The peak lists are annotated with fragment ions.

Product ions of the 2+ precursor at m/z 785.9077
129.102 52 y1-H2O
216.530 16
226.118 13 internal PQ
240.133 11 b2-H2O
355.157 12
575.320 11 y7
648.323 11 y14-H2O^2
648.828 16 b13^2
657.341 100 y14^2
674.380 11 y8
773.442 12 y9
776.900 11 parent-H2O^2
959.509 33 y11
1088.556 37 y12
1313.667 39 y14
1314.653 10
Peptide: EKPQEGEVVAAGTGAK
Confidence in the match: 90%
PTMs: none | Monoisotopic mass: 1569.7999 Da | Mass error: +0.6 ppm | Explained intensity: 90% | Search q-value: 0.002

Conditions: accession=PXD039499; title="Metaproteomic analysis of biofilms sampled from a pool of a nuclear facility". Sample conditions: organism: biofilm bacterial community (Sphingomonas, Caulobacter, Acidovorax); material: biofilm scraped from pool wall; setting: storage pool for radioactive materials in a nuclear facility. Proteolytic enzyme: trypsin. For these measurements the instrument was Q Exactive HF.